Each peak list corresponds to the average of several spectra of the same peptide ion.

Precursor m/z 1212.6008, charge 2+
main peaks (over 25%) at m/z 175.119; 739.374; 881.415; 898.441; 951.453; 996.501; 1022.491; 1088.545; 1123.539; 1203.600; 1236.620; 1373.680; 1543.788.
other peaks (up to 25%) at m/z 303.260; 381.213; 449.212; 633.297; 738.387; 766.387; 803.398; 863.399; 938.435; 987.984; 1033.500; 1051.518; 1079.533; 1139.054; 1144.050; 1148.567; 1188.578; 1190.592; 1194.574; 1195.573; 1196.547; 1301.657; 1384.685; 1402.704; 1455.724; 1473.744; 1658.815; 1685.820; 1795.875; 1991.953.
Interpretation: FTPSPVHDGLHLTAPDGSSAYVR
Estimated confidence: 99%
Modifications: none
Chemical formula: C108H162N30O34
Monoisotopic mass: 2423.1870 Da
Explained intensity: 88%
Source protein: Uncharacterized protein YcbX (ycbX, P75863)
Position in protein: 57-79
Protein's organism: Escherichia coli
What each peak is: y1 at 175.12, PSPV internal at 381.21, PVHD internal at 449.21, PSPVHD internal at 633.30, a7 at 738.39, y7 at 739.37, b7 at 766.39, b8-H2O at 863.40, b8 at 881.42, y17++ at 898.44, b9 at 938.44, y9 at 951.45, y19-NH3++ at 987.98, y19++ at 996.50, y10 at 1022.49, b10-H2O at 1033.50, b10 at 1051.52, y21-H2O++ at 1079.53, y21++ at 1088.55, y11 at 1123.54, b11 at 1188.58, parent-H2O++ at 1203.60, y12 at 1236.62, b12 at 1301.66, y13 at 1373.68, b13 at 1402.70, b14-H2O at 1455.72, b14 at 1473.74, y15 at 1543.79, y16 at 1658.82, b16 at 1685.82, y17 at 1795.88

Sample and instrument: The sample derives from Escherichia coli. Peptides were fragmented with HCD.